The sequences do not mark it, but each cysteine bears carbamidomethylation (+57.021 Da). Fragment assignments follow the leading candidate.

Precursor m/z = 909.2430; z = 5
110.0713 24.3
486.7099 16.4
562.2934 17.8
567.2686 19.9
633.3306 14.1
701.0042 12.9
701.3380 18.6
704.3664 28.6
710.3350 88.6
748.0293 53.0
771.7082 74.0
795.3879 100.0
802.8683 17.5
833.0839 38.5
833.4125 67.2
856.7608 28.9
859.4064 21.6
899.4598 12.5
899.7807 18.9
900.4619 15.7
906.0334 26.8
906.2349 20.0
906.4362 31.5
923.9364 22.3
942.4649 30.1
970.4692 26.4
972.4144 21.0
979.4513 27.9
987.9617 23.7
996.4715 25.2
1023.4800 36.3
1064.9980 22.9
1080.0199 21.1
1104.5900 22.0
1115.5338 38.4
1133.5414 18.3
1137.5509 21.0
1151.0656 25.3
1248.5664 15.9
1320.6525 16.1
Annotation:
immonium H: 110.07
b8++: 486.71
y5+: 562.29
y10++: 567.27
y6+: 633.33
y7+: 704.37
b18+++: 710.34
b19+++: 748.03
b20+++: 771.71
b21+++: 795.39
y14++: 802.87
b22+++: 833.08
y8+: 833.41
b23+++: 856.76
y15++: 859.41
b24+++: 899.46
y16++: 923.94
b25+++: 942.46
y9+: 970.47
b8+: 972.41
y17-NH3++: 979.45
y17++: 987.96
b17++: 996.47
y18++: 1023.48
b18++: 1065.00
y19++: 1080.02
y20++: 1115.53
y10+: 1133.54
y21++: 1151.07
y11+: 1248.57
Interpretation: RHEAFESDLAAHQDRVEHIAALAQELNELDYHEAASVNSR
Assignment confidence: 90%
PTMs: none
Chemical formula: C193H297N61O67
Theoretical neutral mass: 4541.1708 Da
Precursor error: +1.7 ppm
Intensity explained: 83%
Cleavages seen: 18 of 39
Protein match: Alpha-actinin-3 (Actn3, O88990)
Position in protein: 449-488
Measured neutral mass: 4541.179 Da
Order not shown by the fragments: R1-D8, L9-E17, N27-L29, S36-R40

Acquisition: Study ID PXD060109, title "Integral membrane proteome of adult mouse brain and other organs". Species sampled: Mus musculus. Recorded for this sample: genotype: wild type; material: skeletal muscle; extract: integral membrane fraction (carbonate-extracted); time: adult. The peptides result from digestion with trypsin.